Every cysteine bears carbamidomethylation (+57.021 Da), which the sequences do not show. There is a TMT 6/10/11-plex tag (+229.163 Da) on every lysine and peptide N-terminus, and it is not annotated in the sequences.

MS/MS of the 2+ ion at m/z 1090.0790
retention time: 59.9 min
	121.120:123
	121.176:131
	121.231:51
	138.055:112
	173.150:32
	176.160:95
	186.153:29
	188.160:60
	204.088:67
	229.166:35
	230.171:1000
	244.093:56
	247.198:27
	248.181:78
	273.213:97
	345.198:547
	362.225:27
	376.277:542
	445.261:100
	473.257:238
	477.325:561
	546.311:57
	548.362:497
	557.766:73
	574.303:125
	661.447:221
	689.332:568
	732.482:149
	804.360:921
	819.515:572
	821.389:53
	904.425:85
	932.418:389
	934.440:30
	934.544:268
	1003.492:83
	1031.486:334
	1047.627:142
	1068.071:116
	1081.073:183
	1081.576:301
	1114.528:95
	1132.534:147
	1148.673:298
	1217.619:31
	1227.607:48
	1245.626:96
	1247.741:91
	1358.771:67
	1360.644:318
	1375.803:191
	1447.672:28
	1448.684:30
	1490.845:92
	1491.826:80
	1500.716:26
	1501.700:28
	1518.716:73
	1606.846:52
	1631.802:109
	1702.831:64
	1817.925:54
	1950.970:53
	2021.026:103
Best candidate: DQTDDQVTIDSALATK - 0.99
Chemical formula: C86[13C]8H157N21[15N]2O35; Monoisotopic mass: 2178.1422 Da; Mass error: +0.6 ppm; Matched intensity: 86%; Protein's organism: Oreochromis niloticus; Neutral mass: 2178.143 Da; Residues the ladder does not order: none
What each peak is: 376.277 is y1; 477.325 is y2; 548.362 is y3; 661.447 is y4; 732.482 is y5; 819.515 is y6; 934.544 is y7; 1047.627 is y8; 1148.673 is y9; 1247.741 is y10; 1375.803 is y11; 345.198 is b1; 473.257 is b2; 574.303 is b3; 689.332 is b4; 804.360 is b5; 932.418 is b6; 1031.486 is b7; 1132.534 is b8; 1245.626 is b9; 1360.644 is b10; 1447.672 is b11; 1518.716 is b12; 1631.802 is b13; 1702.831 is b14; 1358.771 is y11-NH3; 1817.925 is y15-NH3; 1114.528 is b8-H2O; 1227.607 is b9-H2O; 1500.716 is b12-H2O; 1501.700 is b12-NH3; 445.261 is a2; 546.311 is a3; 904.425 is a6; 1003.492 is a7; 1217.619 is a9; 1081.073 is prec-H2O++; 1081.576 is prec-NH3++; 244.093 is int(DQ); 230.171 is whole tag; 1448.684 is b11 isotope

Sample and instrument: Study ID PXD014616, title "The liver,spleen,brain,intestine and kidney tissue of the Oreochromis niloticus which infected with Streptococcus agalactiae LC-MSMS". The sample was prepared from Oreochromis niloticus niloticus. Sample conditions: fraction: 5. Protein digestion was performed with trypsin. How were the spectra acquired? On Q Exactive, using HCD.